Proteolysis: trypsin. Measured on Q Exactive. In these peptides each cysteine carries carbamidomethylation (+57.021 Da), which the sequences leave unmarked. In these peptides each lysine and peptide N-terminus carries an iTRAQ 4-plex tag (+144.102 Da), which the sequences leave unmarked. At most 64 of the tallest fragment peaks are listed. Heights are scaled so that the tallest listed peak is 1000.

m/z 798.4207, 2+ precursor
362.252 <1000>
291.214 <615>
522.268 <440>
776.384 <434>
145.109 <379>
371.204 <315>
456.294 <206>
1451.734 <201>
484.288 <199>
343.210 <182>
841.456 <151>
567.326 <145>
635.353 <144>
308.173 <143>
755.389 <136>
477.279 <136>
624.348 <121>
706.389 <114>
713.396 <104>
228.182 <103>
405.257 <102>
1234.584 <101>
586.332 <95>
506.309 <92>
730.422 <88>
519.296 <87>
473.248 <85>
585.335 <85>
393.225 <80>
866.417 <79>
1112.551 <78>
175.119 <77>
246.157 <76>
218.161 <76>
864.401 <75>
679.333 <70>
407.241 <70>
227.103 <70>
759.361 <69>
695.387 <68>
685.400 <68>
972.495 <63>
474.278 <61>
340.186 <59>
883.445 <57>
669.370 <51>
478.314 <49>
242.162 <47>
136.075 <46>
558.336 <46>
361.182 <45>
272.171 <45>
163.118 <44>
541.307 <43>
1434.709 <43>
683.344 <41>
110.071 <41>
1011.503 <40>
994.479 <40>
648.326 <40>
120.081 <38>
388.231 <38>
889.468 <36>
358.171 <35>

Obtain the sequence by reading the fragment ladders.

Precursor m/z 798.4207, charge 2+, neutral mass 1594.827 Da.

From a start of water plus a proton (19.018), the y ions read from the C-terminal end:
y1 291.214: +272.196 = K(+144.10)
y2 362.252: +71.038 = A
y3 477.279: +115.027 = D
y4 624.348: +147.069 = F
y5 755.389: +131.041 = M
y6 883.445: +128.056 = Q
y7 1011.503: +128.058 = Q
y8 1112.551: +101.048 = T
Subtract the last y ion from the whole peptide (MH+): 483.28 = an unresolved gap

b series (read from the N-terminus; start 1.007, a proton):
b1 242.162: +241.155 = P with the terminal +144.10
b2 371.204: +129.042 = E
b3 484.288: +113.084 = L/I
b4 585.335: +101.047 = T
b5 713.396: +128.061 = Q
b6 841.456: +128.060 = Q
b7 972.495: +131.039 = M
b9 1234.584: +262.089 = a gap that could be D + F, or M + M
Between the last b ion and the whole peptide (MH+ - H2O): 343.24 = a gap that could be A + K(+144.10)

The matched peptide is PELTQQMFDAK, calculated mass 1594.827 Da. The ladders do not distinguish L from I.

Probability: 99%
Labelled peaks:
imm(F)	120.081
cleaved tag	145.109
b1	242.162
y1	291.214
a2	343.210
int. TQQ	358.171
y2	362.252
b2	371.204
a3	456.294
y3	477.279
b3	484.288
b4-18	567.326
b4	585.335
y4	624.348
a5	685.400
b5-18	695.387
b5	713.396
y5	755.389
b6	841.456
y6-17	866.417
y6	883.445
b7	972.495
y7-17	994.479
y7	1011.503
y8	1112.551
b9	1234.584